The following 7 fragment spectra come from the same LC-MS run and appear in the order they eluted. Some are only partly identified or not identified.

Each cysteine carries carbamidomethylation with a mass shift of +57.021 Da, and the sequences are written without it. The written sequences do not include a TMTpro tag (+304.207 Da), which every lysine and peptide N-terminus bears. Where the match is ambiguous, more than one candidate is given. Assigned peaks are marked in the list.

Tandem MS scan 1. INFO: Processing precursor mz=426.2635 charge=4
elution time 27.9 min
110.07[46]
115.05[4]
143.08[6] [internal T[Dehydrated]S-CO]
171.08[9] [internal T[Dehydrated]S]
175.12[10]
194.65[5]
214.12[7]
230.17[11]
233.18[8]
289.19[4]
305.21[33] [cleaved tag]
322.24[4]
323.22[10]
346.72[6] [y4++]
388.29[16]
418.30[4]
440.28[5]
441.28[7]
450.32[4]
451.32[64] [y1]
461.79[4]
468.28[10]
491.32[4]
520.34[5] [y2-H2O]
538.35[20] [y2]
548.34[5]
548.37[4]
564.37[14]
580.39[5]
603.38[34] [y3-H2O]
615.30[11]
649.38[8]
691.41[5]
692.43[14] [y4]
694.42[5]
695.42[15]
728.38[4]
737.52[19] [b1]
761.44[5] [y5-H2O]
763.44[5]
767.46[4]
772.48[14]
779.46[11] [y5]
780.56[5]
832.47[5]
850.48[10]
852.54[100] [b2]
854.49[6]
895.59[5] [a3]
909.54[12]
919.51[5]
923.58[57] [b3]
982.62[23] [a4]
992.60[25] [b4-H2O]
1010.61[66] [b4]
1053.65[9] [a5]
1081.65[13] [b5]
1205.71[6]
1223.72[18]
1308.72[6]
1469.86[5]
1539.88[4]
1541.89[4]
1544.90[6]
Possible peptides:
1. KDASAT[Dehydrated]SK, good
Share of listed intensity explained: 60%
Backbone bonds with an ion: 7 of 7

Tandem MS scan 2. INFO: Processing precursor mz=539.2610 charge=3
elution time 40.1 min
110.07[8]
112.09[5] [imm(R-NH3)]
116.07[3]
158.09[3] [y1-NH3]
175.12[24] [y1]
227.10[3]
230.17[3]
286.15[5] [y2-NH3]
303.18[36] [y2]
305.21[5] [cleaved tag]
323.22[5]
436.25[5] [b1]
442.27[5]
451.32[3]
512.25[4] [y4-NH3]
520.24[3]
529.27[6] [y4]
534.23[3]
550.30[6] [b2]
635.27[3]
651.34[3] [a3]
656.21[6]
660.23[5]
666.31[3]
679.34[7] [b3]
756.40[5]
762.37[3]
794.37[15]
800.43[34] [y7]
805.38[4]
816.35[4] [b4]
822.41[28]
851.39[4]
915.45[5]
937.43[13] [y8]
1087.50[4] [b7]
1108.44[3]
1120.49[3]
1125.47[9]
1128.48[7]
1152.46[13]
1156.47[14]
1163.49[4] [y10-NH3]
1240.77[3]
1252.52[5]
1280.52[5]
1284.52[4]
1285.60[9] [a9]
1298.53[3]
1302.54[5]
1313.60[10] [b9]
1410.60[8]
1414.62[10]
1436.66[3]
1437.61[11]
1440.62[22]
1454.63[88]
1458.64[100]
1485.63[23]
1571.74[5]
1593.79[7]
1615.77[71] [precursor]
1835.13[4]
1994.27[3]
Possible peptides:
1. MNEDGLTPEQR plus a sodium ion in place of a proton (+21.982 Da), site not determined, good

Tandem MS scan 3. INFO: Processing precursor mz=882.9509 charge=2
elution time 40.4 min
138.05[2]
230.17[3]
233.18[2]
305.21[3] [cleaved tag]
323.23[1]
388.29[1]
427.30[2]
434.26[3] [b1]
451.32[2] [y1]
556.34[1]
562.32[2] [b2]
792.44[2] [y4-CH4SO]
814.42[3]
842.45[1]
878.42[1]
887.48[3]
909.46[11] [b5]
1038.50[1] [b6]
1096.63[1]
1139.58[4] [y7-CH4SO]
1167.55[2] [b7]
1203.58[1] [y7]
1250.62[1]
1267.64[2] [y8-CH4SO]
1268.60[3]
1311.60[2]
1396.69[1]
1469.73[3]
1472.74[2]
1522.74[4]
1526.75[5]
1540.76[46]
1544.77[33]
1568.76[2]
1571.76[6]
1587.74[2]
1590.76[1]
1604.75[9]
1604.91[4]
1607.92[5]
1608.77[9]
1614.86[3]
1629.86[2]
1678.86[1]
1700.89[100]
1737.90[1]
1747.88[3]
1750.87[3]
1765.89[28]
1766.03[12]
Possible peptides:
1. EQPLDEEM[Oxidation]K and a sodium ion in place of a proton (+21.982 Da), position not fixed by the fragments, tentative

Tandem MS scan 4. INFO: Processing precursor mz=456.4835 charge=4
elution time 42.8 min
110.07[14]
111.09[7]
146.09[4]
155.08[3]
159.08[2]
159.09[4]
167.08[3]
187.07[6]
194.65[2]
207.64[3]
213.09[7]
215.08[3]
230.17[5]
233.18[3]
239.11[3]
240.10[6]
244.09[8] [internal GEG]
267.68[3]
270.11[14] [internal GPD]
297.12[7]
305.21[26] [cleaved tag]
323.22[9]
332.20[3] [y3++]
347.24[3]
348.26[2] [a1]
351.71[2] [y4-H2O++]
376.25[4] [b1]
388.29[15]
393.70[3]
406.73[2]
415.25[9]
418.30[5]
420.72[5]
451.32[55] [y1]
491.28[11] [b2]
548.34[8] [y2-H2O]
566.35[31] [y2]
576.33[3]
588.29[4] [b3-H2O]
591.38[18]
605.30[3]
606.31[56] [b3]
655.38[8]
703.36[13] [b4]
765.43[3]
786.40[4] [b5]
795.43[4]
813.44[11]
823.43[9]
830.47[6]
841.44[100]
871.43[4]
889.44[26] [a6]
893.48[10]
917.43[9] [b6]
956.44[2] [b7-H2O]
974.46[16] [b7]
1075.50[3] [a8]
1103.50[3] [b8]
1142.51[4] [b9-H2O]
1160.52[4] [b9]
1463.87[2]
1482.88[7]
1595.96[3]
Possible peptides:
1. ADDPT[Dehydrated]MGEGPDK, good
Share of listed intensity explained: 48%
Backbone bonds with an ion: 11 of 11

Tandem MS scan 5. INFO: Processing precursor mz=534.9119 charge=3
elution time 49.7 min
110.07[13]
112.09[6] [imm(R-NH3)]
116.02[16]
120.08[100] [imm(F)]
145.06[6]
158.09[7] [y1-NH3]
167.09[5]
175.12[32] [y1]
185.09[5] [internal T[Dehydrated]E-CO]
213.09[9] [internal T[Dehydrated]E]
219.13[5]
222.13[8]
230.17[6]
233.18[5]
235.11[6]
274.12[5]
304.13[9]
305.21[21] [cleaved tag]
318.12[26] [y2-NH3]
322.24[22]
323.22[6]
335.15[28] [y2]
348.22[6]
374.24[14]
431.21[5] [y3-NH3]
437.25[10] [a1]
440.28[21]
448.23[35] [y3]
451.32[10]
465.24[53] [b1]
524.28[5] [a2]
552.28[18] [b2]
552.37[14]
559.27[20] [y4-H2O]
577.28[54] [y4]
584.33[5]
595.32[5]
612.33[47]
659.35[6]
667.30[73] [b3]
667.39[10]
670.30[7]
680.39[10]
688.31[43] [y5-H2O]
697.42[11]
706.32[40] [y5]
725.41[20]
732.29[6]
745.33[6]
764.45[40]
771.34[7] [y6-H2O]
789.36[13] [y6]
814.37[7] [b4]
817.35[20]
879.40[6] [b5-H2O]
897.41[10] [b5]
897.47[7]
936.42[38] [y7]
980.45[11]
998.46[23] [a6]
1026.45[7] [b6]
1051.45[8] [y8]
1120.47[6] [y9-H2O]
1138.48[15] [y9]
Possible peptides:
1. CSDFT[Dehydrated]EEICR, fair
2. CSDFTE[Dehydrated]EICR, speculative
The site of the modification is ambiguous.

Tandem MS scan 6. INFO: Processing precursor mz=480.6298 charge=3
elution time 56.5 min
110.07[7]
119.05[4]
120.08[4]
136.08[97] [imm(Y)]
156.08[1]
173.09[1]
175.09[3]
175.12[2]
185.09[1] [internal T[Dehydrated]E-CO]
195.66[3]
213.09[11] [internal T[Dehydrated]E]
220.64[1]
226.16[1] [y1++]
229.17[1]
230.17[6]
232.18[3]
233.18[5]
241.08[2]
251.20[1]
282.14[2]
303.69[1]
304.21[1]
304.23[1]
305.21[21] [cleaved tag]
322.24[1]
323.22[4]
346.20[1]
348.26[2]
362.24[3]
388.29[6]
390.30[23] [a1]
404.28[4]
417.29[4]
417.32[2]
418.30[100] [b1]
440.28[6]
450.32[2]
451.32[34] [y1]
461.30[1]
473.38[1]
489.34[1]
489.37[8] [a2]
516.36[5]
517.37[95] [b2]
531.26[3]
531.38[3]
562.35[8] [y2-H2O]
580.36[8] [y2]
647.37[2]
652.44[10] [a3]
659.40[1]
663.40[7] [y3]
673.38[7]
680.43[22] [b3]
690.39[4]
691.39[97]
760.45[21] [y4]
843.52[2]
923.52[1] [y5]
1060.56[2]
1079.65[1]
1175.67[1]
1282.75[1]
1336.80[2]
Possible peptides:
1. IVYPT[Dehydrated]EK, good
Share of listed intensity explained: 68%
Backbone bonds with an ion: 6 of 6

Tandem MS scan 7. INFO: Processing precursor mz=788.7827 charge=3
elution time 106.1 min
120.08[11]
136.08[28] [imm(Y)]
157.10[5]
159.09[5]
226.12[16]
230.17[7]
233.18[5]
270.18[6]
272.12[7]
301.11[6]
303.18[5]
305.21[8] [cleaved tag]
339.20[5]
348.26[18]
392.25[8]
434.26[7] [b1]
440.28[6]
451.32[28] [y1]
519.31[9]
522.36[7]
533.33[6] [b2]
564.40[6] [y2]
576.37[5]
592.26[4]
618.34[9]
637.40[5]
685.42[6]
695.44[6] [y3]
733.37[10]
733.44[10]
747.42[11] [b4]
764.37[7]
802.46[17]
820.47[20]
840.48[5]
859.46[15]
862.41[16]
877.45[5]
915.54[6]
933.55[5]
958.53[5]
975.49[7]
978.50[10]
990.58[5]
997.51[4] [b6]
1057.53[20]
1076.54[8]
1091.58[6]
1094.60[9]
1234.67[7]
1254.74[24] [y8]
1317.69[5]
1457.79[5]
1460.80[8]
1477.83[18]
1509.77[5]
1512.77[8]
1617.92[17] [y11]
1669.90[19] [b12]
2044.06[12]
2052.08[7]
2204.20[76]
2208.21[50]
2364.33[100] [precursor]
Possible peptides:
1. EVVDSYLPVILDMIK and a sodium ion in place of a proton (+21.982 Da), position not fixed by the fragments, good

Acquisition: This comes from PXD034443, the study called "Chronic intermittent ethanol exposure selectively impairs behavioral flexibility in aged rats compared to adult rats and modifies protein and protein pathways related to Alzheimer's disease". Origin (species): Rattus norvegicus. Experimental condition: material: hippocampus; time: aged (70 weeks old at start); tmt mix: ethanol gavage and water gavage rats; fraction: 10. Peptides were produced with trypsin as the protease. The instrument was Q Exactive HF.